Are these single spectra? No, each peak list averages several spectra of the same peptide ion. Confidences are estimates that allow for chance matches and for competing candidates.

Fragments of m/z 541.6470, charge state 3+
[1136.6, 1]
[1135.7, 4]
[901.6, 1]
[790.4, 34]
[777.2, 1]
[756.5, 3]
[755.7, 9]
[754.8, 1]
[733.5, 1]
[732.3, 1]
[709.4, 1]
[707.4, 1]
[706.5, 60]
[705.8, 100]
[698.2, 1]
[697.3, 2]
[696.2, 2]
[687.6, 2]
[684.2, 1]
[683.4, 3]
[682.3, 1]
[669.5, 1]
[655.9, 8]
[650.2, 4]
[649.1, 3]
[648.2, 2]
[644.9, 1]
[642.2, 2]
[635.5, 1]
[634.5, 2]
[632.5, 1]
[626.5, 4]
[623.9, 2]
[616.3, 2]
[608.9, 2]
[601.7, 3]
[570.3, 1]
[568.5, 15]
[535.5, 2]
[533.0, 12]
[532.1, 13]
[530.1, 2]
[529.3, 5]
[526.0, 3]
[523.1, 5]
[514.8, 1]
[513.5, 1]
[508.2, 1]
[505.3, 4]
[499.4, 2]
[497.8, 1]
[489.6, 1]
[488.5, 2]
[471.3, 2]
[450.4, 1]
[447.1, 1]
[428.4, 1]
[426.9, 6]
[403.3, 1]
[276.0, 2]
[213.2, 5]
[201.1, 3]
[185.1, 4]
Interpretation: IVFQPHVSNILIDK (firm)
Modified residues: none
Monoisotopic mass: 1621.9192 Da
Share of listed intensity explained: 36%
From protein: Dilute domain-containing protein SPAC25B8.08 (SPAC25B8.08, Q9UTB0)
Residues: 521-534
Residues whose order the peaks leave open: F3-K14
Annotation: 705.8: y12(2+); 568.5: y10(2+) or b10(2+); 755.7: y13(2+); 213.2: b2; 185.1: a2

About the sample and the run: The sample was prepared from Schizosaccharomyces pombe. Tandem mass spectra were obtained by CID. Fragments were measured at unit resolution, so match them within 0.5 m/z.